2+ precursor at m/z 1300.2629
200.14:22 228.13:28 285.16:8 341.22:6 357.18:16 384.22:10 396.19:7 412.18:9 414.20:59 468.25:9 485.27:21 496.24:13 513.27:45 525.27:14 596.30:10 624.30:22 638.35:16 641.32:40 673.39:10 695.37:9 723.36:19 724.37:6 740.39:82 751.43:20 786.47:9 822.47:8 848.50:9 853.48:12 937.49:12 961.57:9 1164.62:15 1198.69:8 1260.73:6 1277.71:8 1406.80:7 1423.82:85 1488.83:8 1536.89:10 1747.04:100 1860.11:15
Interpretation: (+57.02)-GIEGVQVIPLIPGAGEIIIADNIIK [favoured]
Neutral mass: 2598.511 Da
Labelled peaks: 200.14 a2, 228.13 b2, 285.16 int. GVQ, 341.22 int. QVI, 357.18 b3, 384.22 int. GVQV, 396.19 b4-H2O, 412.18 int. PGAGE, 414.20 b4, 485.27 a5, 513.27 b5, 525.27 int. PGAGEI, 624.30 b6-NH3, 641.32 b6, 673.39 y6, 723.36 b7-NH3, 740.39 b7, 786.47 y7, 853.48 b8, 1198.69 y11, 1406.80 y14-NH3, 1423.82 y14, 1536.89 y15, 1747.04 y17, 1860.11 y18

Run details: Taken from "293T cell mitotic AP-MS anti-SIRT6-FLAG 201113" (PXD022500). The sample material stems from Homo sapiens. Recorded for this sample: strain: HEK293T; material: cells; treatment: paclitaxel (mitotic arrest); time: mitosis; medium: DMEM with 10% fetal bovine serum; extract: anti-FLAG immunoprecipitation, in-gel digest. Proteins were proteolysed with trypsin. Fragmentation: HCD; instrument: Q Exactive HF.